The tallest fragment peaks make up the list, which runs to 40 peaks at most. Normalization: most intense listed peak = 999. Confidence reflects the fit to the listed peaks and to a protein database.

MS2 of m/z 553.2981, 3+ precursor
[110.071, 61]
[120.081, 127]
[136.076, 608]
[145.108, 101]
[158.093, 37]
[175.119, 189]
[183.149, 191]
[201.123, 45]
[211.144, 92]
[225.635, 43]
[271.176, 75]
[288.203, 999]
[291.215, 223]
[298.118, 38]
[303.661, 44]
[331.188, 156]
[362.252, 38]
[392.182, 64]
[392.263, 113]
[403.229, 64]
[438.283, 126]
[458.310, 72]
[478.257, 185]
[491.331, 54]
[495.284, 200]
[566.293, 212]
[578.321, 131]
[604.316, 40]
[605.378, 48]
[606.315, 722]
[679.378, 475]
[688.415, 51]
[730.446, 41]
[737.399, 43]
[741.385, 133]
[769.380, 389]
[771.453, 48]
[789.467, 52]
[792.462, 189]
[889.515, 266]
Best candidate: [iTRAQ4plex]-WFQYPIIYDIR, probability 0.99
Formula: C80[13C]3H116N17[15N]O18; Monoisotopic mass: 1656.8786 Da; Bond coverage: 10 of 10; Protein match: Prohibitin-2 (Phb2, O35129); Residues: 74-84; Species: Mus musculus; Specificity: one end was not made by the enzyme
Matched peaks: imm(F) (120.081), imm(Y) (136.076), tag ion (145.108), y1-NH3+ (158.093), y1+ (175.119), int PI-CO (183.149), int PI (211.144), y2-NH3+ (271.176), y2+ (288.203), b1+ (331.188), int IYD (392.182), y3+ (403.229), b2+ (478.257), y4+ (566.293), a3+ (578.321), b3+ (606.315), y5+ (679.378), a4+ (741.385), b4+ (769.380), y6+ (792.462), y7+ (889.515)

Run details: The sample derives from Mus musculus. Experimental condition: material: sperm; itraq mix: Cmtm4 knockout and wild type. Digestion enzyme: trypsin. Data acquired on Q Exactive.